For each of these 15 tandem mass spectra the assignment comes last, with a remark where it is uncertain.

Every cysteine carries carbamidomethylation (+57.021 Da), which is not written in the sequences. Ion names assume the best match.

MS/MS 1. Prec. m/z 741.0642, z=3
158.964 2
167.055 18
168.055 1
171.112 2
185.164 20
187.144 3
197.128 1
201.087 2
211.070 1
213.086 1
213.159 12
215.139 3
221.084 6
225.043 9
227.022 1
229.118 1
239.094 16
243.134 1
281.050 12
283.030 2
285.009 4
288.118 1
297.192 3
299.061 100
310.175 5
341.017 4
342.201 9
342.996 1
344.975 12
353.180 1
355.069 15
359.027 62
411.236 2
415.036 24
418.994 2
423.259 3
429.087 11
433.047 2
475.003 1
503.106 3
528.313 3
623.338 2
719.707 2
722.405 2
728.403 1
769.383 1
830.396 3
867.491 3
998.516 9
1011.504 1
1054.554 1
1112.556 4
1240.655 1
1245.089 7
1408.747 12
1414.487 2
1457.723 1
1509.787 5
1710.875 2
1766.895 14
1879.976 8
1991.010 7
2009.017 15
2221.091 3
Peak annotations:
310.175: y2+
423.259: y3+
623.338: y5+
722.405: y6+
998.516: y8+
1112.556: y9+
1240.655: y10+
1408.747: y12+
1509.787: y13+
1766.895: y16+
1879.976: y17+
2009.017: y18+
1054.554: y19++
213.159: b2+
342.201: b3+
1991.010: y18-H2O+
185.164: a2+
297.192: internal-PAK
411.236: internal-PAKN
Candidate: LVELGAETPAKNP[Oxidation]YVAELYK (moderate, 75%)

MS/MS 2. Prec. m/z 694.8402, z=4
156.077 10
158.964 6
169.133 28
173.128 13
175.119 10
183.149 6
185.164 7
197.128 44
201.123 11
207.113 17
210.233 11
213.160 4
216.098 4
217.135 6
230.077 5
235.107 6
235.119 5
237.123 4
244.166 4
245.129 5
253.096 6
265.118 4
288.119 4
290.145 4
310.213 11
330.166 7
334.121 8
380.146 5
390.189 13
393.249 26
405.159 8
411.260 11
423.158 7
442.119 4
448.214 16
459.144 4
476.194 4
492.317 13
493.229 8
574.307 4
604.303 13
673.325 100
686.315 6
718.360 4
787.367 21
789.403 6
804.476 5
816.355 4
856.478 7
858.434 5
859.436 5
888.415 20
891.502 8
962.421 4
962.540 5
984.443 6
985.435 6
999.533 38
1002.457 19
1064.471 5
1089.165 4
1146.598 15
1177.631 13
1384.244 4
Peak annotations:
156.077: y1+
390.189: y3+
718.360: y6+
789.403: y7+
999.533: y9+
1146.598: y10+
235.107: b2+
290.145: b5++
207.113: a2+
Candidate: YADTKDPFQLGETYFPIAAKEPHH as its M+1 isotope (strong, 90%)

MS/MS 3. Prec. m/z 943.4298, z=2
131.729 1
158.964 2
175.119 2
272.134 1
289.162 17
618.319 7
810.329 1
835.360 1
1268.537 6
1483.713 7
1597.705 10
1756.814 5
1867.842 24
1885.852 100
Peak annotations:
175.119: y1+
289.162: y2+
618.319: y5+
1756.814: y16+
810.329: b8+
1268.537: b12+
1597.705: b15+
272.134: y2-NH3+
1885.852: precursor+
Candidate: ETGDNTGIFVPDITDNR + a sodium ion in place of a proton (+21.982 Da) (site open) (weak, 40%)

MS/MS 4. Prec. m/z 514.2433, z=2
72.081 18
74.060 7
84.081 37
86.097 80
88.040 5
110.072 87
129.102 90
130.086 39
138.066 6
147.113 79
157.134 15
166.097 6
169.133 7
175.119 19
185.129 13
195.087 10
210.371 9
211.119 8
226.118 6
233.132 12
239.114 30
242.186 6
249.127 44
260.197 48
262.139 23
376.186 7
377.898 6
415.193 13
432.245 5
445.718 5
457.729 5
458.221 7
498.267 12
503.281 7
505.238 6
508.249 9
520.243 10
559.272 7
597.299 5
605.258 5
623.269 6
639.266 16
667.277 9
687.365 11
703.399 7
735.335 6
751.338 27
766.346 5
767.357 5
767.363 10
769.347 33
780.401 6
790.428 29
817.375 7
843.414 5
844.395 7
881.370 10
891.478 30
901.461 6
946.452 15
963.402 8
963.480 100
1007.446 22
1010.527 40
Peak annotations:
147.113: y1+
262.139: y2+
623.269: y5+
376.186: y6++
520.243: b4+
667.277: b5+
766.346: b6+
881.370: b7+
129.102: y1-H2O+
130.086: y1-NH3+
559.272: y5-CH4SO+
605.258: y5-H2O+
687.365: y6-CH4SO+
817.375: b7-CH4SO+
249.127: a2+
505.238: precursor-H2O++
72.081: imm V
84.081: imm K-NH3
86.097: imm L/I
88.040: imm D
Candidate: M[Dioxidation]LKDM[Oxidation]VDK (strong, 85%)

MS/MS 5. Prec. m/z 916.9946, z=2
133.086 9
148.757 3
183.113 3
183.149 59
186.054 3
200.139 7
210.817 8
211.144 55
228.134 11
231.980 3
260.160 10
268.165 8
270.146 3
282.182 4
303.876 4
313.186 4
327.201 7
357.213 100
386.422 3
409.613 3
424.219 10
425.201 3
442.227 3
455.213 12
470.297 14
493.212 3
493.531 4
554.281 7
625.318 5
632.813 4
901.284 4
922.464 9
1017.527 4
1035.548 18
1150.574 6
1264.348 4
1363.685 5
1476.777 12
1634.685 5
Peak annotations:
260.160: y3+
357.213: y4+
470.297: y5+
228.134: b2+
327.201: b3+
442.227: b4+
632.813: b11++
1363.685: b12+
1476.777: b13+
424.219: b4-H2O+
425.201: b4-NH3+
200.139: a2+
183.149: internal-LP-CO
211.144: internal-LP
268.165: internal-PIG
313.186: internal-PSK
Candidate: QVVDPSKDFTFVLPIGA (strong, 90%)

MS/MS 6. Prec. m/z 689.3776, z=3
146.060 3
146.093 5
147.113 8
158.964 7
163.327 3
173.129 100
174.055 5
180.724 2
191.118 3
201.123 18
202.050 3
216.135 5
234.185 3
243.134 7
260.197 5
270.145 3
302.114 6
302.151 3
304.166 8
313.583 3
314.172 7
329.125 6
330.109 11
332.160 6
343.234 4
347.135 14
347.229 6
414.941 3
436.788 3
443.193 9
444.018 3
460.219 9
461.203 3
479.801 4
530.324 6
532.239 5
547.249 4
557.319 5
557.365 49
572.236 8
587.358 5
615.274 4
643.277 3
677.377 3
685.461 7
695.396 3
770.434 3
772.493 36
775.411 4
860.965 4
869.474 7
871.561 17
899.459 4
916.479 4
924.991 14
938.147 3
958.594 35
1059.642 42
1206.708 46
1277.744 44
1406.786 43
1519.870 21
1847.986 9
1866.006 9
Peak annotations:
147.113: y1+
260.197: y2+
347.229: y3+
557.365: y5+
685.461: y6+
343.234: y6++
772.493: y7+
871.561: y8+
958.594: y9+
479.801: y9++
1059.642: y10+
530.324: y10++
1206.708: y11+
1277.744: y12+
1406.786: y13+
1519.870: y14+
869.474: y15++
1866.006: y16+
201.123: b2+
547.249: b4+
860.965: y15-NH3++
1847.986: y16-H2O+
924.991: y16-NH3++
173.129: a2+
216.135: internal-SK
243.134: internal-LE
304.166: internal-W[Dioxidation]L-CO
314.172: internal-LEA
332.160: internal-W[Dioxidation]L
347.135: internal-QW[Dioxidation]
443.193: internal-W[Dioxidation]LE-H2O
460.219: internal-LQW[Dioxidation]
461.203: internal-W[Dioxidation]LE
532.239: internal-W[Dioxidation]LEA
Candidate: SLQW[Dioxidation]LEAFTSVSKPLSLK (strong, 90%)

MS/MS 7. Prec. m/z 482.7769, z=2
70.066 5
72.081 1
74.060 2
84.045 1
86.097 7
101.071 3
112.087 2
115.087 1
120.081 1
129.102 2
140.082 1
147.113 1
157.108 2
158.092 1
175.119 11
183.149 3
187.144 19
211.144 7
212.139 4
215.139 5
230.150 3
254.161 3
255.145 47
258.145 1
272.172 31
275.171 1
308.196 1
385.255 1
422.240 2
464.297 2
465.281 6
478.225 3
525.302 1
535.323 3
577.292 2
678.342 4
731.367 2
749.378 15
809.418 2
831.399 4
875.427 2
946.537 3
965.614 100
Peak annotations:
147.113: y1+
275.171: y2+
422.240: y3+
535.323: y4+
129.102: y1-H2O+
258.145: y2-NH3+
525.302: b5-H2O+
101.071: a1+
74.060: imm T
84.045: imm Q-NH3
86.097: imm L/I
120.081: imm F
Candidate: QSTILFQK (moderate, 75%)

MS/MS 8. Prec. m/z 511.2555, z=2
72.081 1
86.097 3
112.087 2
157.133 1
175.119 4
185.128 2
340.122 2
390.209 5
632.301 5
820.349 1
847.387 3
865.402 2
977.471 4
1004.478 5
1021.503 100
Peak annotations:
175.119: y1+
390.209: y3+
185.128: b2+
632.301: b6+
847.387: b8+
820.349: y7-NH3+
157.133: a2+
1021.503: precursor+
72.081: imm V
86.097: imm L/I
112.087: imm R-NH3
Candidate: LAVNPDTNR with a sodium ion in place of a proton (+21.982 Da) (unlocalised) (very weak, 20%); else IAVNPDTNR + a sodium ion in place of a proton (+21.982 Da) (site open) (very weak, 20%)
The I/L forms fit the peaks equally well.

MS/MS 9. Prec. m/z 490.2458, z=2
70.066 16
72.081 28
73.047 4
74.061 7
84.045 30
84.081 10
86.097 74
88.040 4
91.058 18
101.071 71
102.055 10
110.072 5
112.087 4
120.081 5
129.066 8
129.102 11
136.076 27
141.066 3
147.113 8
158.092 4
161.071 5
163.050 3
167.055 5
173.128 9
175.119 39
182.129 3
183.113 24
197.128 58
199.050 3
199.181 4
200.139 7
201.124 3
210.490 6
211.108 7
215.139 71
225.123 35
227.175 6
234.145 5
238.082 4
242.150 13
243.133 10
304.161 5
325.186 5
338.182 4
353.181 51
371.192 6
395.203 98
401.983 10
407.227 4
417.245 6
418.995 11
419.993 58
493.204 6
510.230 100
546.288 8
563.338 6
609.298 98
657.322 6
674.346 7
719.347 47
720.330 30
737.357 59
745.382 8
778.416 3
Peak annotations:
175.119: y1+
338.182: y2+
395.203: y3+
510.230: y4+
609.298: y5+
737.357: y6+
243.133: b2+
371.192: b3+
158.092: y1-NH3+
493.204: y4-NH3+
720.330: y6-NH3+
225.123: b2-H2O+
353.181: b3-H2O+
102.055: a1+
215.139: a2+
242.150: internal-LQ
72.081: imm V
84.045: imm E-H2O
86.097: imm L/I
101.071: imm Q
112.087: imm R-NH3
136.076: imm Y
Candidate: ELQVN[Deamidated]GYR (very strong, 99%)

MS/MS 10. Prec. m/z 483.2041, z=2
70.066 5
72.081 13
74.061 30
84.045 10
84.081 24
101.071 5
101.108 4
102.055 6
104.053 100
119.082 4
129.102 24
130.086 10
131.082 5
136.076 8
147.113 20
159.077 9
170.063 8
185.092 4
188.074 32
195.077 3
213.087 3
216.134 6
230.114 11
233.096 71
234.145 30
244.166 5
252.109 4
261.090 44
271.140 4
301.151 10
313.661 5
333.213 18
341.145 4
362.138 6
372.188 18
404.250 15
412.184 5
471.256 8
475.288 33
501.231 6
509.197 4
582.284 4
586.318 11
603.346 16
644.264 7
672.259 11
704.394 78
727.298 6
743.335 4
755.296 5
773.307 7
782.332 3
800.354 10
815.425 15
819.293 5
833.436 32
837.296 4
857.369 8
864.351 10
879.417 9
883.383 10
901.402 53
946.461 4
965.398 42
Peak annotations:
147.113: y1+
864.351: y7+
159.077: b2+
509.197: b5+
672.259: b6+
819.293: b7+
129.102: y1-H2O+
130.086: y1-NH3+
743.335: y6-CH4SO+
800.354: y7-CH4SO+
755.296: b7-CH4SO+
74.061: a1+
131.082: a2+
644.264: a6+
965.398: precursor+
72.081: imm V
84.081: imm K-NH3
101.108: imm K
104.053: imm M
136.076: imm Y
Candidate: TGDNVYM[Oxidation]K and a sodium ion in place of a proton (+21.982 Da), position not fixed by the fragments (weak, 60%)

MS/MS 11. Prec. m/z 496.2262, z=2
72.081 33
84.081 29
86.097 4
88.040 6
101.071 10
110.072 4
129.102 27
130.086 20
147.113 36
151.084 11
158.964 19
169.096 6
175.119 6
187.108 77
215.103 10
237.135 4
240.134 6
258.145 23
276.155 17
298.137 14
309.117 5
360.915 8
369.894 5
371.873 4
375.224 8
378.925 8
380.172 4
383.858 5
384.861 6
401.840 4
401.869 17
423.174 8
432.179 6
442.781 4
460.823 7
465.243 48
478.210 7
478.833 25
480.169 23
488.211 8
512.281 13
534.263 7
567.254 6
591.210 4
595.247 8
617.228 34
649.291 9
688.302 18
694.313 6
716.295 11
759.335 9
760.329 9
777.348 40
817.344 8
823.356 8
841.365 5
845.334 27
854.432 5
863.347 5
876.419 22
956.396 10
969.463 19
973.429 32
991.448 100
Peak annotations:
147.113: y1+
276.155: y2+
375.224: y3+
512.281: y4+
649.291: y5+
777.348: y6+
876.419: y7+
215.103: b2+
480.169: b4+
617.228: b5+
309.117: b5++
716.295: b6+
845.334: b7+
423.174: b7++
129.102: y1-H2O+
130.086: y1-NH3+
258.145: y2-H2O+
759.335: y6-H2O+
760.329: y6-NH3+
380.172: y6-H2O++
88.040: a1+
187.108: a2+
688.302: a6+
817.344: a7+
991.448: precursor+
237.135: internal-HV
72.081: imm V
84.081: imm K-NH3
101.071: imm Q
110.072: imm H
Candidate: DVQDHVEK plus a sodium ion in place of a proton (+21.982 Da), site not determined (strong, 90%)

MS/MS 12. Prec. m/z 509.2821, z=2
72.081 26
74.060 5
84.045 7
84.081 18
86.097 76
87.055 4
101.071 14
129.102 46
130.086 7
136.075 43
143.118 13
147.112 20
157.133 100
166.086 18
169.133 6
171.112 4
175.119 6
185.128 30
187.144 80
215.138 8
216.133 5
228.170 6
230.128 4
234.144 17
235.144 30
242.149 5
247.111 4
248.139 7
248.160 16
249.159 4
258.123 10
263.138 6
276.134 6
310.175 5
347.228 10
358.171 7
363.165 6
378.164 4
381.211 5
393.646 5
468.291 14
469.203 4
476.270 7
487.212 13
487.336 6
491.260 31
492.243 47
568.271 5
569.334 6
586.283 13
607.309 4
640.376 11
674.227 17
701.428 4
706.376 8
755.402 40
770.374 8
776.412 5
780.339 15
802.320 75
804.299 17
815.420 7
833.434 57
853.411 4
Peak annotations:
248.160: y2+
347.228: y3+
476.270: y4+
776.412: y7+
833.434: y8+
185.128: b2+
242.149: b3+
815.420: y8-H2O+
157.133: a2+
358.171: internal-GSNV
72.081: imm V
74.060: imm T
84.045: imm E-H2O
84.081: imm K-NH3
86.097: imm L/I
87.055: imm N
Candidate: ALGSNVEVKT (very strong, 99%)

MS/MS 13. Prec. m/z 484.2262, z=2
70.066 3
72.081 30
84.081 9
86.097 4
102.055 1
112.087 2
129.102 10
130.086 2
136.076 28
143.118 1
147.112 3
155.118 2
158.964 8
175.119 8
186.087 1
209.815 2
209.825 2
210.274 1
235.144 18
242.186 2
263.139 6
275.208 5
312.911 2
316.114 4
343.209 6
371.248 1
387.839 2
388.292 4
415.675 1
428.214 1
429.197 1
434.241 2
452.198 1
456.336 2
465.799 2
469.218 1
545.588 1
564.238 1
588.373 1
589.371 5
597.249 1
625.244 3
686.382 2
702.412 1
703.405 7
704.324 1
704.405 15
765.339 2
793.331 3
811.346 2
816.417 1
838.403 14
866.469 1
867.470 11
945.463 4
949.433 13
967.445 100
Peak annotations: -
Candidate: no confident match

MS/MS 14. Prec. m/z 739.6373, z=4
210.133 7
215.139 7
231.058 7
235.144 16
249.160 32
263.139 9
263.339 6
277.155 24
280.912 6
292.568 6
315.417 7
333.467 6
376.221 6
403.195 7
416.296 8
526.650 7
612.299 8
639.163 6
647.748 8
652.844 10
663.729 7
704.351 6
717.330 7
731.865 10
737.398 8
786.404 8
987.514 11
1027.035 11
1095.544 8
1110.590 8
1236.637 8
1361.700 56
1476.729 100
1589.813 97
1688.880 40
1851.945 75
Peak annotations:
416.296: y3+
652.844: y12++
1361.700: y13+
1476.729: y14+
1589.813: y15+
1688.880: y16+
1851.945: y17+
277.155: b2+
376.221: b3+
786.404: y15-H2O++
987.514: b10-H2O+
249.160: a2+
215.139: internal-IT
235.144: internal-YV-CO
263.139: internal-YV
Candidate: IYVAN[Deamidated]GITATVYVIDGGDTGSKVDEIRK (strong, 90%)

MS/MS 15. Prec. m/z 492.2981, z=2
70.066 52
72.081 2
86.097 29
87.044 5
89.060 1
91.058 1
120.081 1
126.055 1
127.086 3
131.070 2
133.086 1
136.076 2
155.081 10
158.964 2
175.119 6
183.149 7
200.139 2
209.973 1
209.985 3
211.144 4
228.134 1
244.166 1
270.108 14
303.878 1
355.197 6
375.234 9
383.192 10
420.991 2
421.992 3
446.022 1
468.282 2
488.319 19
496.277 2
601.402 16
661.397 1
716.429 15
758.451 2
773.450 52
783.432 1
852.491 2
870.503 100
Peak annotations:
175.119: y1+
375.234: y3+
488.319: y4+
601.402: y5+
716.429: y6+
773.450: y7+
870.503: y8+
211.144: b2+
383.192: b4+
496.277: b5+
852.491: y8-H2O+
183.149: a2+
355.197: a4+
468.282: a5+
127.086: internal-PG-CO
155.081: internal-PG
270.108: internal-PGD
70.066: imm P
86.097: imm L/I
Candidate: LPGDIISIR (very strong, 99%)

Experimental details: The biological material was derived from Nitrososphaera viennensis EN76. The study characterises the membrane protein complexes of the ammonia-oxidizing archaeon Nitrososphaera viennensis to determine the subunit composition of the ammonia monooxygenase (AMO) complex. Membrane proteins from bioreactor-grown cells were separated by blue native PAGE, and gel bands were analysed by proteomics. The main AMO band was further resolved by SDS-Tricine-PAGE, and an AmoC band was digested with trypsin, chymotrypsin or GluC to distinguish AmoC homologs. Proteolysis was carried out with trypsin. The experiment used Q Exactive HF as its mass spectrometer. Multiply charged fragments may be listed at their singly charged m/z, since the data were charge-deconvoluted.